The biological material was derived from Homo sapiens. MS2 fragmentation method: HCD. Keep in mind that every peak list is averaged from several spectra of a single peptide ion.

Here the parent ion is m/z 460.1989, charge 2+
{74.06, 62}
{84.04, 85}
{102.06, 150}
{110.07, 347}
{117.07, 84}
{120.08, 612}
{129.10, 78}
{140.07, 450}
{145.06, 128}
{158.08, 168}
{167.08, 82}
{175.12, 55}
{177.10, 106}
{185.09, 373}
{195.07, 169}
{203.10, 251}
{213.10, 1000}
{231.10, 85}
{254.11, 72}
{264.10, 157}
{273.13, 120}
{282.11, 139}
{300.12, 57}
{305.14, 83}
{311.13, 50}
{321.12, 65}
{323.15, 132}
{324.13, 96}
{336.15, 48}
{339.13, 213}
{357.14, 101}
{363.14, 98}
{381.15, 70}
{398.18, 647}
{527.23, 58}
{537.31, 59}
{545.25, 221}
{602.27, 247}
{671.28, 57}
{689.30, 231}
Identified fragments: 213.10: y2 +HG, 398.18: y4 +GQ, 545.25: y5 +F, 273.13: y5++, 602.27: y6 +G, 689.30: y7 +S, 231.10: b2 +ET, 323.15: y3-H2O, 324.13: y3-NH3, 381.15: y4-NH3, 671.28: y7-H2O, 336.15: y7-H2O++, 300.12: b3-H2O, 357.14: b4-H2O, 102.06: a1, 203.10: a2, 117.07: internal SG-CO, 145.06: internal SG, 74.06: imm T, 84.04: imm E-H2O, 110.07: imm H, 120.08: imm F
Putative peptide: ETSGFGQHG
Estimated confidence: 99%
Elemental formula: C38H54N12O15; Calculated monoisotopic mass: 918.3832 Da; Intensity explained: 66%; Bond coverage: 5 of 8; Source protein: Filaggrin-2 (FLG2, Q5D862)